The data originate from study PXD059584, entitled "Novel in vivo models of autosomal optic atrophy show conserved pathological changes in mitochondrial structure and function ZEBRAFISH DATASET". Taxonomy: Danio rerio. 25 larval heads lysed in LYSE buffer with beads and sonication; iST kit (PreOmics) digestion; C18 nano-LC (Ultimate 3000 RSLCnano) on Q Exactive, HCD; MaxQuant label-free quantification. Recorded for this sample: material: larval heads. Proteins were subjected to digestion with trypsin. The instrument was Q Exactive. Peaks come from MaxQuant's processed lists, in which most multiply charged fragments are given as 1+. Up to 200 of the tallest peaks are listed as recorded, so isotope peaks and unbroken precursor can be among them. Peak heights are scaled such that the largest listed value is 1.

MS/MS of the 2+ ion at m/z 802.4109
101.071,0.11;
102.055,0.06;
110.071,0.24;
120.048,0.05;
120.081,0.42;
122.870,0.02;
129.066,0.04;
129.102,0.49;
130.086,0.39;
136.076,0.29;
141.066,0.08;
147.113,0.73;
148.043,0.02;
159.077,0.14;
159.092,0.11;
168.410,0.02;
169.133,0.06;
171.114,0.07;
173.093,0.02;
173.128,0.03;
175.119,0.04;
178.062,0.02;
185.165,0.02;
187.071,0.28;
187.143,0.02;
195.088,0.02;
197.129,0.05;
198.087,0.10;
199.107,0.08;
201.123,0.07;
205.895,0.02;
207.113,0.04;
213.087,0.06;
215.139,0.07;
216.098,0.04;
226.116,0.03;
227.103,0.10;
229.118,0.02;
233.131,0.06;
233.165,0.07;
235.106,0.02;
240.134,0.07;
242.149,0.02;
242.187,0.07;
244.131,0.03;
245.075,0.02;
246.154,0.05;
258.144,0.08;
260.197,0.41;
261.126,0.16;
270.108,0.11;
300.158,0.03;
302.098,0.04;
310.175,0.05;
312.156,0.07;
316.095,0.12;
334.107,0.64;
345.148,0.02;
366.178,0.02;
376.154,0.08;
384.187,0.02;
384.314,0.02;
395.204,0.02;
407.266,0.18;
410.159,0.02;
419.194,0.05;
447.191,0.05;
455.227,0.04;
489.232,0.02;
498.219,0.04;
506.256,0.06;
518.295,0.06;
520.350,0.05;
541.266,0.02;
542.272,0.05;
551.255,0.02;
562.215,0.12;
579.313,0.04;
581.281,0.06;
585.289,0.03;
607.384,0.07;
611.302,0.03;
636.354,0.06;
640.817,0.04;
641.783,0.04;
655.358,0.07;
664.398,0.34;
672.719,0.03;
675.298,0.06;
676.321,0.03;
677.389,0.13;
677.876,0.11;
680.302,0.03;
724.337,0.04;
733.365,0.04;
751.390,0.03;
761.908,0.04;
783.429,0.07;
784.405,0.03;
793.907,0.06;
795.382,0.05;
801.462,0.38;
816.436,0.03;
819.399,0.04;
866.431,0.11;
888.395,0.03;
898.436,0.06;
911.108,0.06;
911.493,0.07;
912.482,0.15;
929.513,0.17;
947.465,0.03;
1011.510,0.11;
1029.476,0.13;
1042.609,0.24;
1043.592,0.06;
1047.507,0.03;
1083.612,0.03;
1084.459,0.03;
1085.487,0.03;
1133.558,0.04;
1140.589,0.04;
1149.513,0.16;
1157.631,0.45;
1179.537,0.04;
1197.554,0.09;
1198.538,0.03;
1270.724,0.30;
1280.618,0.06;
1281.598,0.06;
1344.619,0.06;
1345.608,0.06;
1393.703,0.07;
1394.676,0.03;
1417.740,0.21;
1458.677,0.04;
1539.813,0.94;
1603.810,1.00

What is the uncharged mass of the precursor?
1602.807 Da, the result of (m/z minus 1.00728) times 2.

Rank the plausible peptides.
{"GEM(ox)LDLQHGSLFLK": "99%"}

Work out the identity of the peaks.
147.11 -> y1, 260.20 -> y2, 407.27 -> y3, 520.35 -> y4, 607.38 -> y5, 664.40 -> y6, 929.51 -> y8, 1042.61 -> y9, 1157.63 -> y10, 579.31 -> y10^2, 1270.72 -> y11, 1417.74 -> y12, 187.07 -> b2, 334.11 -> b3, 447.19 -> b4, 562.22 -> b5, 675.30 -> b6, 1084.46 -> b10, 1197.55 -> b11, 1344.62 -> b12, 129.10 -> y1-18, 130.09 -> y1-17, 242.19 -> y2-18, 911.49 -> y8-18, 912.48 -> y8-17, 1140.59 -> y10-17, 270.11 -> b3-64, 316.10 -> b3-18, 498.22 -> b5-64, 611.30 -> b6-64, 1133.56 -> b11-64, 1179.54 -> b11-18, 1280.62 -> b12-64, 1393.70 -> b13-64, 159.08 -> a2, 419.19 -> a4, 793.91 -> precursor-17^2, 1603.81 -> precursor, 173.13 -> internal SL-28, 195.09 -> internal HG, 201.12 -> internal SL, 229.12 -> internal LD, 233.13 -> internal M(ox)L-28, 240.13 -> internal GSL-18, 242.15 -> internal LQ, 258.14 -> internal GSL, 261.13 -> internal M(ox)L, 376.15 -> internal M(ox)LD, 395.20 -> internal HGSL, 101.07 -> imm(Q), 102.06 -> imm(E), 110.07 -> imm(H), 120.08 -> imm(F)

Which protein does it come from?
L-lactate dehydrogenase B-A chain (ldhba, Q9PVK4), residues 61 to 74.

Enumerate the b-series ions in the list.
b2, b3, b4, b5, b6, b10, b11 and b12.